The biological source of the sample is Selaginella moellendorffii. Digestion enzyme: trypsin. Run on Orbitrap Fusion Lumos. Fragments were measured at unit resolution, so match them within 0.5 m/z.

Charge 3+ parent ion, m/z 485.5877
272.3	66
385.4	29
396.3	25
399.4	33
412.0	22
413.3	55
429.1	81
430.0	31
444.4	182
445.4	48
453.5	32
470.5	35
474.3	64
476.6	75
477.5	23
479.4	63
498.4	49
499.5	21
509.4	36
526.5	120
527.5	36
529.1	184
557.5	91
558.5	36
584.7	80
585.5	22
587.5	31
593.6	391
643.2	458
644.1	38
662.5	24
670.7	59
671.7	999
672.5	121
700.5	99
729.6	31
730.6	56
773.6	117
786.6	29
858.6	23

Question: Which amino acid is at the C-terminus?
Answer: Lysine, i.e. K.

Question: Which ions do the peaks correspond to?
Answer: 529.1 (y10++) | 593.6 (y11++ +E) | 643.2 (y12++ +V) | 429.1 (y12+++) | 671.7 (y13++ +G) | 399.4 (b4) | 498.4 (b5 +V) | 584.7 (y11-H2O++ or y11-NH3++)

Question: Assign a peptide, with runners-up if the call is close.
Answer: IGVEVVETEHGASK (0.99)